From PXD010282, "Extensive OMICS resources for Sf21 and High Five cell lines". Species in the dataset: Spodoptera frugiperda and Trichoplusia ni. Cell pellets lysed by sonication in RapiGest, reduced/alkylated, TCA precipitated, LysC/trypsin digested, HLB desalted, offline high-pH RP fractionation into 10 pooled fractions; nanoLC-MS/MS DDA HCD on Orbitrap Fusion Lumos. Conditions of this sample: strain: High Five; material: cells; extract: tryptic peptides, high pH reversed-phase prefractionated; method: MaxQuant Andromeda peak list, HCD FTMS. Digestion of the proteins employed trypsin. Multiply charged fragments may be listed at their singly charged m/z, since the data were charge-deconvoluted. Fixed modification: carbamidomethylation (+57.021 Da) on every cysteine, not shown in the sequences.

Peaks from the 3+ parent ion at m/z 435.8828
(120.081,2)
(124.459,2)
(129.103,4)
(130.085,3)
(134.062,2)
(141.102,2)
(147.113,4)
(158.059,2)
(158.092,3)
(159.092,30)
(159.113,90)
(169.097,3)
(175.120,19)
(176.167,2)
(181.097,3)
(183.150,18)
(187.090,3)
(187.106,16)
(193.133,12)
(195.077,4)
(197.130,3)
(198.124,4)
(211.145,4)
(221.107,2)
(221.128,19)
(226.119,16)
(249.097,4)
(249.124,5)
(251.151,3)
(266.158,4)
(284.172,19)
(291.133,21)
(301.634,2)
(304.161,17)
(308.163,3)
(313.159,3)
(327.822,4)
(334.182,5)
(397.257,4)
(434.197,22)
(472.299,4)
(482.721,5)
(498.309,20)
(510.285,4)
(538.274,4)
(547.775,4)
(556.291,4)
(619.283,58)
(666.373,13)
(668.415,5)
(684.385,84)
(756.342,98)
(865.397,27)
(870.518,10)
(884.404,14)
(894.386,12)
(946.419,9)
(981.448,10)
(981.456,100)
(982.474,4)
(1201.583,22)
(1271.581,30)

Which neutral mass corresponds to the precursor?
The m/z less the proton mass (1.00728), all multiplied by 3, is 1304.627 Da.

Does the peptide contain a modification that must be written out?
Modifications to report: none.

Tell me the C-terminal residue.
Arginine [R].

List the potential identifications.
NPLPQHWEER (near certain, 99%)

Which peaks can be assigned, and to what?
* 175.120 = y1
* 304.161 = y2
* 619.283 = y4
* 756.342 = y5
* 884.404 = y6
* 981.456 = y7
* 327.822 = y7+++
* 547.775 = y8++
* 158.092 = y1-NH3
* 301.634 = y4-NH3++
* 434.197 = y6-NH3++
* 482.721 = y7-NH3++
* 195.077 = b2-NH3
* 308.163 = b3-NH3
* 183.150 = int PL-CO
* 198.124 = int PQ-CO
* 211.145 = int PL
* 226.119 = int PQ
* 159.092 = immonium W